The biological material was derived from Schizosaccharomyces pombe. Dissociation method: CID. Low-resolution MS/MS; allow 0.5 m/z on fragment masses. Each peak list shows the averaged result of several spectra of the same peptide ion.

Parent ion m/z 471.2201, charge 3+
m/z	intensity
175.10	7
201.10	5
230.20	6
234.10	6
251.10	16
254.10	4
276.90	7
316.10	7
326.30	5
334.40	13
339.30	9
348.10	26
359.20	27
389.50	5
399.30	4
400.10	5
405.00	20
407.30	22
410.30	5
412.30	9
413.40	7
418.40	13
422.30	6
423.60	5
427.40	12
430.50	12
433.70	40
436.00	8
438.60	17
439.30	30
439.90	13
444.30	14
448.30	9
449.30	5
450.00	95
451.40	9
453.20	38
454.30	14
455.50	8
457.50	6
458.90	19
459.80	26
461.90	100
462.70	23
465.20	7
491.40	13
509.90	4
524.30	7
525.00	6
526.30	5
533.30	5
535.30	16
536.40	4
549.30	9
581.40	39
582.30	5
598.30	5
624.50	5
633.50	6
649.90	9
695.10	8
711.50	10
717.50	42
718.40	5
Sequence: LHM(+15.99)HC(+57.02)PEGSISK
Conf.: 99%
Modifications: oxidation on M3 and carbamidomethylation on C5
Calculated monoisotopic mass: 1410.6384 Da
Explained intensity: 27%
Cleavages seen: 7 of 11
Taxon: Schizosaccharomyces pombe
Stretches of unproven order: M3-H4, P6-E7, G8-S9, I10-S11
Annotated peaks:
* 717.50 = y7
* 433.70 = y11+++
* 581.40 = y10++
* 439.30 = y8++
* 359.20 = y7++
* 535.30 = b4
* 251.10 = b2
* 491.40 = y5
* 649.90 = y11++
* 633.50 = b11++
* 533.30 = b9++
* 718.40 = y7 isotope
* 536.40 = b4 isotope